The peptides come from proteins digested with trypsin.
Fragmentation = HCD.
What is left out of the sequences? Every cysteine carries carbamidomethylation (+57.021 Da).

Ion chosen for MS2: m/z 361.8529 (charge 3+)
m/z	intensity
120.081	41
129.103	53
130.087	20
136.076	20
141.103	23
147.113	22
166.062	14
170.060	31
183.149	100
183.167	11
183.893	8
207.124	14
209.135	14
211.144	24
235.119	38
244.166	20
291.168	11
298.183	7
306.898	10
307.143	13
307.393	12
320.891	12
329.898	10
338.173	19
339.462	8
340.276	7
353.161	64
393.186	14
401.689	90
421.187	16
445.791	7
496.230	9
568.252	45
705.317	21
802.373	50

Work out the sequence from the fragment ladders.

The precursor m/z of 361.8529 at charge 3+ translates to a neutral mass of 1082.537 Da.

y ladder from the C-terminus, baseline water + proton = 19.018:
y1 147.113: +128.095 = K
y2 307.143: +160.030 = C(+57.02)
y3 421.187: +114.044 = N
y4 568.252: +147.065 = F
y5 705.317: +137.065 = H
y6 802.373: +97.056 = P
Delta (MH+ - last y): 281.17 = a stretch that the mass alone does not identify

Result: (281.17 Da)PHFNCK, incomplete where a mass is shown.

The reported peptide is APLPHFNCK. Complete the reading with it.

281.17 Da is APL, whose residues add up to 281.174.
Calculated mass 1082.533 Da; observed 1082.537 Da.

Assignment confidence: 0.99
Marked peaks: F immonium at 120.081, y1-H2O at 129.103, y1-NH3 at 130.087, a2 at 141.103, y1 at 147.113, int PL-CO at 183.149, int PH-CO at 207.124, int PL at 211.144, int PH at 235.119, y2 at 307.143, y8^3 at 338.173, y5^2 at 353.161, y6^2 at 401.689, y3 at 421.187, int PHFN at 496.230, y4 at 568.252, y5 at 705.317, y6 at 802.373